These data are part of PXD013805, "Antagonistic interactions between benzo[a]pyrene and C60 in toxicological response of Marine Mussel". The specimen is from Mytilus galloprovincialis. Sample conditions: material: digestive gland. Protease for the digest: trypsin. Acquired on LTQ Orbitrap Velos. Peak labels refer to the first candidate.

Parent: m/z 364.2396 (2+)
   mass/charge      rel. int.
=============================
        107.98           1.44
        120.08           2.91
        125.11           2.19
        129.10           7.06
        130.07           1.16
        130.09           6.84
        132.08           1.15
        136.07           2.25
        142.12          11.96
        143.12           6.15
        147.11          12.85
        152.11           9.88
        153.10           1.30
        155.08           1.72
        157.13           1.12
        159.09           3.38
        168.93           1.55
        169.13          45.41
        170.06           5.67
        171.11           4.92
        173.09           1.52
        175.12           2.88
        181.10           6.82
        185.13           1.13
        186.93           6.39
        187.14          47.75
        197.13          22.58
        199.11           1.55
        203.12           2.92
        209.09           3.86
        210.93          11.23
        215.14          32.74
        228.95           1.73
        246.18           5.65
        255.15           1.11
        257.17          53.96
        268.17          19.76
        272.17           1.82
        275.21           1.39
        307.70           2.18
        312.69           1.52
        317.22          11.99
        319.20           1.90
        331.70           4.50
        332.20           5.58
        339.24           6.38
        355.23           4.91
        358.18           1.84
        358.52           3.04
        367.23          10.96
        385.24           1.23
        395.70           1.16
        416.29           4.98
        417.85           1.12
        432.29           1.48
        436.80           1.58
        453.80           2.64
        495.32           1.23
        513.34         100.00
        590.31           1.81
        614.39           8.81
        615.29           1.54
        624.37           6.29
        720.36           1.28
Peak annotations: 129.10 = y1-H2O+, 130.09 = y1-NH3+, 143.12 = internal VA-CO, 147.11 = y1+, 171.11 = internal VA, 181.10 = internal TP-H2O, 187.14 = a2+, 197.13 = b2-H2O+, 199.11 = internal TP, 215.14 = b2+, 246.18 = y2+, 257.17 = y5++, 268.17 = internal PVA, 307.70 = y6++, 317.22 = y3+, 355.23 = p-H2O++, 367.23 = internal PVAV, 416.29 = y4+, 513.34 = y5+, 614.39 = y6+
Candidate: LTPVAVK (confidence 99%)
Modifications: none
Theoretical neutral mass: 726.4640 Da
Precursor mass error: +0.9 ppm
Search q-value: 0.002